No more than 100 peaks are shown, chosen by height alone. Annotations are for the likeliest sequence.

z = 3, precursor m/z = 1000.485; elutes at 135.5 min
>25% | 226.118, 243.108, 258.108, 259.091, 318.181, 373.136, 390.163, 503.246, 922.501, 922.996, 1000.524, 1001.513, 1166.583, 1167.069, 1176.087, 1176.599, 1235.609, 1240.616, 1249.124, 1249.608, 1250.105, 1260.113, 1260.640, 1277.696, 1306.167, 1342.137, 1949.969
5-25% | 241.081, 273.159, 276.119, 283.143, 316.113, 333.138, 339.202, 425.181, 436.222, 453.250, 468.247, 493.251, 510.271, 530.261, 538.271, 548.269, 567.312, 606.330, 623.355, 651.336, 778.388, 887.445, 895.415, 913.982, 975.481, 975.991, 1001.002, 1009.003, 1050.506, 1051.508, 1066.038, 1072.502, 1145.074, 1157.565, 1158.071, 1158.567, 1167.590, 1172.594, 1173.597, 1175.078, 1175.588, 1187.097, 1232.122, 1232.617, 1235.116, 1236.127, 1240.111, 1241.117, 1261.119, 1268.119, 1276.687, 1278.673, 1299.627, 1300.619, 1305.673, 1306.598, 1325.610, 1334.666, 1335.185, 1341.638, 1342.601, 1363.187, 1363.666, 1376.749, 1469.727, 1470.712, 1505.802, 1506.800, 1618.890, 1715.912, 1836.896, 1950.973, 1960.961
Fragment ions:
  276.119 y2
  333.138 y3
  390.163 y4
  503.246 y5
  1050.506 y10
  1175.078 y21(2+)
  1260.113 y23(2+)
  1341.638 y24(2+)
  318.181 b3
  538.271 b5
  895.415 b8
  1325.610 b12
  1836.896 b16
  1949.969 b17
  975.481 b17(2+)
  1175.588 b21(2+)
  1249.124 b22(2+)
  1305.673 b23(2+)
  258.108 y2-H2O
  259.091 y2-NH3
  316.113 y3-NH3
  373.136 y4-NH3
  1166.583 b21-H2O(2+)
  1167.069 b21-NH3(2+)
  1240.111 b22-H2O(2+)
  510.271 a5
  243.108 GGQ internal
  425.181 GFYG internal
  548.269 PTTTF internal
  975.991 b17(2+) iso1
  1051.508 y10 iso1
  1176.087 b21(2+) iso1
  1240.616 b22-H2O(2+) iso1
  1241.117 b22-H2O(2+) iso2
  1306.167 b23(2+) iso1
  1342.137 y24(2+) iso1
  1950.973 b17 iso1
Ranked matches:
1. LGFYGLDESDLDKVFHLPTTTFIGGQE (confidence 99%)
Modified residues: none; Chemical formula: C138H203N31O44; Matched intensity: 42%; Backbone bonds with an ion: 13 of 26; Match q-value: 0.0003; Observed mass: 2998.433 Da; Cleavage: one end was not made by the enzyme

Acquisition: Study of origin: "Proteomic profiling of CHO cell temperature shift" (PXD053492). Species: Cricetulus griseus. Experimental condition: strain: CHO-K1 (monoclonal antibody producing); material: cells; medium: SFM-II; treatment: temperature shift to 31 °C. The digestion used trypsin. MS/MS on Orbitrap Eclipse, fragmentation by HCD.